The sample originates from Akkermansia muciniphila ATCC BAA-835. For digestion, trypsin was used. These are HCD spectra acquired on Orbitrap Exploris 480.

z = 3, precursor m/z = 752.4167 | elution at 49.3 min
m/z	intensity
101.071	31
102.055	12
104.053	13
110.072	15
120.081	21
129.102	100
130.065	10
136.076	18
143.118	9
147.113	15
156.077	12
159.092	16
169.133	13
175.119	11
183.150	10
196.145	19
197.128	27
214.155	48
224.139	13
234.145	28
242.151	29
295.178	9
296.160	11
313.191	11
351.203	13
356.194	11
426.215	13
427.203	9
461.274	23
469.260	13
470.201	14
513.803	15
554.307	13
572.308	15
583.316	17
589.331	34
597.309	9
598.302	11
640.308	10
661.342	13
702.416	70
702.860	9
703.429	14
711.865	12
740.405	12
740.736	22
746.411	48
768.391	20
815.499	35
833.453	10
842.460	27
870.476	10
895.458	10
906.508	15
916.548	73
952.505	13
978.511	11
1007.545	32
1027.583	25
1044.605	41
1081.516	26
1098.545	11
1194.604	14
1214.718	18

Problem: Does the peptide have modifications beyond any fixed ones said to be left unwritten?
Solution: No reportable modification.

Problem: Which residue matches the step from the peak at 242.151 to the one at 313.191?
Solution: A difference of 71.040 is observed; it matches alanine (A), residue mass 71.037.

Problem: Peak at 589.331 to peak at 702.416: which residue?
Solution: The gap comes to 113.085. The residue that fits is leucine or isoleucine (L/I), residue mass 113.084.

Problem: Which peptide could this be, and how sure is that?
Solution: {"QLAMKPGWEGLQTLLQNISK": "99%"}

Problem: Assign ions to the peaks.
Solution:
  147.113 y1 +K
  234.145 y2 +S
  461.274 y4 +NI
  589.331 y5 +Q
  702.416 y6 +L
  815.499 y7 +L
  916.548 y8 +T
  1044.605 y9 +Q
  1214.718 y11 +GL
  842.460 y15^2+
  906.508 y16^2+ +K
  1007.545 y18^2+ +AM
  242.151 b2 +QL
  313.191 b3 +A
  1098.545 b10
  129.102 y1-H2O
  572.308 y5-NH3
  1027.583 y9-NH3
  513.803 y9-H2O^2+
  833.453 y15-H2O^2+
  224.139 b2-H2O
  295.178 b3-H2O
  296.160 b3-NH3
  426.215 b4-H2O
  427.203 b4-NH3
  895.458 b8-NH3
  1081.516 b10-NH3
  1194.604 b11-NH3
  597.309 b11-H2O^2+
  661.342 b12-H2O^2+
  711.865 b13-H2O^2+
  101.071 a1
  214.155 a2
  746.411 prec-H2O^3+
  356.194 LQN internal
  469.260 KPGW internal
  640.308 PGWEGL internal
  102.055 E immonium
  104.053 M immonium
  159.092 W immonium

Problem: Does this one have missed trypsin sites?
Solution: Missed sites: 0.

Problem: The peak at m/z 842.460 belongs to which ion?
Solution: The signal at m/z 842.460 corresponds to y15^2+, namely the last 15 residues (PGWEGLQTLLQNISK), charge 2+.